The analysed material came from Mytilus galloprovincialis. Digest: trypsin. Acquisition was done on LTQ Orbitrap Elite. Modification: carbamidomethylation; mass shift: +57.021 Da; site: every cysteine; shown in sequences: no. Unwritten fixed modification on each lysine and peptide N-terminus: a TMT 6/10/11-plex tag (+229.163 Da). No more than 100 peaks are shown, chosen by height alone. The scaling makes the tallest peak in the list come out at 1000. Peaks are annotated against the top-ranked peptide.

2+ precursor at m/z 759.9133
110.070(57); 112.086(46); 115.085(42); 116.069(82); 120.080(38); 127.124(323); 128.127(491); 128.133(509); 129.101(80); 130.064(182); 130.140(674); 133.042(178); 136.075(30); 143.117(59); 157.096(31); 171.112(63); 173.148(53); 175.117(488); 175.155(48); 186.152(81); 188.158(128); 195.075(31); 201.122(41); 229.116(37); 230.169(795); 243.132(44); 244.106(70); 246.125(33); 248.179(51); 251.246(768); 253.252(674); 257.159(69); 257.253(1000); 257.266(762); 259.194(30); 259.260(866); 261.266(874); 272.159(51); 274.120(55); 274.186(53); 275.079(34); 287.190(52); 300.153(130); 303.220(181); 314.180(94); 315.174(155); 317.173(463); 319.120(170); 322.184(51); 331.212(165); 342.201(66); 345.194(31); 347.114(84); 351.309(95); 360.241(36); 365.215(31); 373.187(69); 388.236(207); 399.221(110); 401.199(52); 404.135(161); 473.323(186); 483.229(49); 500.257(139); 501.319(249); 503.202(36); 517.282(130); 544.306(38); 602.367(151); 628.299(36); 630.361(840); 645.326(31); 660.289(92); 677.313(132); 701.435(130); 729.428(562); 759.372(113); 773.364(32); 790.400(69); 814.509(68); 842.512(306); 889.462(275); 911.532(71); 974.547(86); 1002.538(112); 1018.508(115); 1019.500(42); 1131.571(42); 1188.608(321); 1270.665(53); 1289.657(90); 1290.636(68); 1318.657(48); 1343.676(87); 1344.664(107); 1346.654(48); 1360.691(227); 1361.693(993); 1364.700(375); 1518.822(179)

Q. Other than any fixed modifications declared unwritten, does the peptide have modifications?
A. No, none to report.

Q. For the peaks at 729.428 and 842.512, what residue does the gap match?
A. Subtraction gives 113.084, which matches the residue mass of leucine or isoleucine (L/I) (113.084).

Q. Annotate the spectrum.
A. 175.117 y_1 | 274.186 y_2 | 517.282 y_4 | 677.313 y_5 | 790.400 y_6 | 889.462 y_7 | 1018.508 y_8 | 331.212 b_1 | 388.236 b_2 | 501.319 b_3 | 630.361 b_4 | 729.428 b_5 | 842.512 b_6 | 1002.538 b_7 | 1188.608 b_8 | 257.159 y_2-17 | 314.180 y_3-17 | 500.257 y_4-17 | 660.289 y_5-17 | 773.364 y_6-17 | 303.220 a_1 | 360.241 a_2 | 473.323 a_3 | 602.367 a_4 | 701.435 a_5 | 974.547 a_7 | 1518.822 precursor | 300.153 internal GIE | 342.201 internal IEV | 373.187 internal VLC | 399.221 internal GIEV | 404.135 internal CWG | 503.202 internal CWGV | 112.086 imm(R-17) | 133.042 imm(C(cam)) | 230.169 cleaved tag | 127.124 reporter | 128.127 reporter | 128.133 reporter | 130.140 reporter

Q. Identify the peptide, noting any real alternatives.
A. TGIEVLCWGVR [0.99]

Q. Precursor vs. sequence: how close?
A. The calculated value is m/z 759.9186, and the resulting error is -7.0 ppm.

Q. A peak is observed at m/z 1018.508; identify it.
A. Ion y_8 is the peak at m/z 1018.508: the last 8 residues (EVLCWGVR), charge 1+.

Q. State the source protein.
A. C2 domain-containing protein (MGAL_10B067015, A0A8B6FZ76), residues 684 to 694; the same sequence is also encoded elsewhere (other genes: 1).

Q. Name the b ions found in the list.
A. b1, b2, b3, b4, b5, b6, b7 and b8.